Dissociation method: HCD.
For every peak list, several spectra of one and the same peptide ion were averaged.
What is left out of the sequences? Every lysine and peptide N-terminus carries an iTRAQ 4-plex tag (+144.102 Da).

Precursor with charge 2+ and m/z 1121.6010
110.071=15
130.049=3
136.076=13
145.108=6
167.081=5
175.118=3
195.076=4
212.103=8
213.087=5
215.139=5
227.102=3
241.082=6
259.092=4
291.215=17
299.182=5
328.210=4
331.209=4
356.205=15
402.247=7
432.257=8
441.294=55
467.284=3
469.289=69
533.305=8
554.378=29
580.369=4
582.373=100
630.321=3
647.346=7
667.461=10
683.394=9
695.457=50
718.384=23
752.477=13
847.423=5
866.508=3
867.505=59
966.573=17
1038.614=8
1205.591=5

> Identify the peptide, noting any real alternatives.
PGGLLLGDVAPNFEANTTVGR - 99%

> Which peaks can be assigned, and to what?
ion	m/z
tag ion	145.108
y(1)	175.118
int. PN	212.103
b(2)	299.182
a(3)	328.210
y(3)	331.209
b(3)	356.205
y(4)	432.257
a(4)	441.294
b(4)	469.289
y(5)	533.305
a(5)	554.378
b(5)	582.373
y(6)-NH3	630.321
y(6)	647.346
a(6)	667.461
b(6)	695.457
y(7)	718.384
b(7)	752.477
y(8)	847.423
b(8)	867.505
b(9)	966.573
y(11)	1205.591

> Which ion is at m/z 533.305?
You are looking at y(5) at m/z 533.305, which corresponds to the last 5 residues (TTVGR), charge 1+.